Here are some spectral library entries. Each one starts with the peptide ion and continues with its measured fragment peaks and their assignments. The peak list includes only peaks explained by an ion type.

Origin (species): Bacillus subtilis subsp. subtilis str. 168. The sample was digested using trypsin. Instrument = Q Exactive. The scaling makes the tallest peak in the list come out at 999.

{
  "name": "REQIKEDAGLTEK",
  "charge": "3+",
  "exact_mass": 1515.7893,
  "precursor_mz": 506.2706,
  "peaks": [[102.055,92,"immonium E"],[129.103,999,"y_1-H2O"],[130.086,239,"y_1-NH3"],[147.113,322,"y_1"],[258.146,89,"y_2-H2O"],[276.157,145,"y_2"],[377.199,233,"y_3"],[383.717,55,"b_6-H2O^2"],[392.717,71,"b_6^2"],[414.209,269,"b_3"],[450.232,77,"b_7^2"],[499.302,393,"a_4"],[500.268,133,"precursor-H2O^3"],[527.295,388,"b_4"],[733.380,83,"y_7"],[862.416,154,"y_8"]]
}
How sure: very high, 99%